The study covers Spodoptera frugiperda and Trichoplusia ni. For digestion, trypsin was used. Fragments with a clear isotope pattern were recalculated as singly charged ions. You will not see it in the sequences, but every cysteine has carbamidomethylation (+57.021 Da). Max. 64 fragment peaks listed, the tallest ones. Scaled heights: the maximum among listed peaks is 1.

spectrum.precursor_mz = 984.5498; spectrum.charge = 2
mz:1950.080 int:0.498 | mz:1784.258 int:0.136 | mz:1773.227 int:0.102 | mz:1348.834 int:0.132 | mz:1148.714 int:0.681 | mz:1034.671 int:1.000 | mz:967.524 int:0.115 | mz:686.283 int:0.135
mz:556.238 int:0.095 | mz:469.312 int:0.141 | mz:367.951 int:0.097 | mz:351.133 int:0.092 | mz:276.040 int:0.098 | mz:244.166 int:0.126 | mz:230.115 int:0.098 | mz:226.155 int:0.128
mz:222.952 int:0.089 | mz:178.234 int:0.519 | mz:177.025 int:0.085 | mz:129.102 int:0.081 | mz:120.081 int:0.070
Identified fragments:
ion	m/z
y2	244.166
y4	469.312
y9	1034.671
y10	1148.714
y12	1348.834
b2	230.115
y1-H2O	129.102
y2-H2O	226.155
imm. F	120.081
ID: QTFENTVNPILNKPKPK
Chance of being right: 90%
Molecular formula: C89H146N24O26 | Precursor mass error: +0.5 ppm | Cleavages seen: 6 of 16 | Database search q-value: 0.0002